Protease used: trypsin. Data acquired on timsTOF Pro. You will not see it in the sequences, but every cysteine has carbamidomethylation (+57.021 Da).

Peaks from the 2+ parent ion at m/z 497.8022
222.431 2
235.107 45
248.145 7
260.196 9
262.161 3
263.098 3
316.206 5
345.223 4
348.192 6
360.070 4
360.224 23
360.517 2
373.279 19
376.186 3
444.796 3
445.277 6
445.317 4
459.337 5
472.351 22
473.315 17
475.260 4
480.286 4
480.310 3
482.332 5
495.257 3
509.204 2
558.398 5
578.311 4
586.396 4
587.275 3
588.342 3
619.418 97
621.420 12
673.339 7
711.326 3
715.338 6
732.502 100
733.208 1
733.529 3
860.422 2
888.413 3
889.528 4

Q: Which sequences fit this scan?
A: DFLFVLIK, 99%

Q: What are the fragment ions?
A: 235.107 (a2+), 260.196 (y2+), 263.098 (b2+), 348.192 (a3+), 373.279 (y3+), 376.186 (b3+), 472.351 (y4+), 473.315 (internal LFVL), 619.418 (y5+), 732.502 (y6+)

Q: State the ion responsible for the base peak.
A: The peak at m/z 732.502 is assigned to y6+, which represents the last 6 residues (LFVLIK), charge 1+.

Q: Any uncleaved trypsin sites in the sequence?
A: No, none.

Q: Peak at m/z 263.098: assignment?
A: Peak m/z 263.098 -> b2+: the first 2 residues (DF), charge 1+.